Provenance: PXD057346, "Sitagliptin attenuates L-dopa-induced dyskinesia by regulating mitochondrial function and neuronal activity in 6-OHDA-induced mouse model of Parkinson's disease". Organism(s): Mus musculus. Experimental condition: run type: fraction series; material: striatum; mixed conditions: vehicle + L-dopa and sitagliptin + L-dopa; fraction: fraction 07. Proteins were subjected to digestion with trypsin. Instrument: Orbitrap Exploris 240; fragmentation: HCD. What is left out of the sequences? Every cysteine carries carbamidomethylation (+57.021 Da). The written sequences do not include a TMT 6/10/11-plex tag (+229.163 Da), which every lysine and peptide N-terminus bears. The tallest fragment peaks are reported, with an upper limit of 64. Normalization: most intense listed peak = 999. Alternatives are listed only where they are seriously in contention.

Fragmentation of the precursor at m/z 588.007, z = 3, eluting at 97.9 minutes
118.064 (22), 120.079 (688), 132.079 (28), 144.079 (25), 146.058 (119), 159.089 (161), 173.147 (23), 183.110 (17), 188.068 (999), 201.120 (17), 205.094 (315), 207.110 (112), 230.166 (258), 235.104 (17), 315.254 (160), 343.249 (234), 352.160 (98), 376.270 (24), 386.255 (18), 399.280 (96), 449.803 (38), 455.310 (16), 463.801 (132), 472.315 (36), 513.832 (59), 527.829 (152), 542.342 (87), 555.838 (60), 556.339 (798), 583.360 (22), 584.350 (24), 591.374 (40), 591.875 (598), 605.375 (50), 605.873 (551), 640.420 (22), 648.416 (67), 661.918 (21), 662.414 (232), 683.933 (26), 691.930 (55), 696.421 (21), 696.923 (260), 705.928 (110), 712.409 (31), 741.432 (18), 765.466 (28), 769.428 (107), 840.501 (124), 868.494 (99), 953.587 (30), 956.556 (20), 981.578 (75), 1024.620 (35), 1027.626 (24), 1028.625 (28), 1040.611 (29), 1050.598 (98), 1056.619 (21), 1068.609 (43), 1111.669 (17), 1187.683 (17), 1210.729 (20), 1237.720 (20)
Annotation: y1 at 205.094 | y2 at 352.160 | b1 at 343.249 | b3(2+) at 399.280 | b4(2+) at 463.801 | b5(2+) at 527.829 | b6 at 1111.669 | b6(2+) at 556.339 | b7 at 1210.729 | b7(2+) at 605.873 | b8(2+) at 662.414 | b9(2+) at 705.928 | b9-H2O(2+) at 696.923 | a1 at 315.254 | LS-H2O internal at 183.110 | LS internal at 201.120 | SF-CO internal at 207.110 | SF internal at 235.104 | PK internal at 455.310 | PKE internal at 584.350 | PKEQ internal at 712.409 | PKEQG internal at 769.428 | PKEQGV internal at 868.494 | imm F at 120.079 | imm W at 159.089 | intact tag at 230.166
Interpretation: IPKEQGVLSFW
Estimated confidence: 99%
Modifications: only the fixed ones; Theoretical neutral mass: 1761.0231 Da; Protein: ADP/ATP translocase 2 (Slc25a5, P51881); Protein positions: 61-71; Protein's organism: Mus musculus; Measured neutral mass: 1760.999 Da; Peptide ends: one end was not made by the enzyme; Stretches of unproven order: P2-K3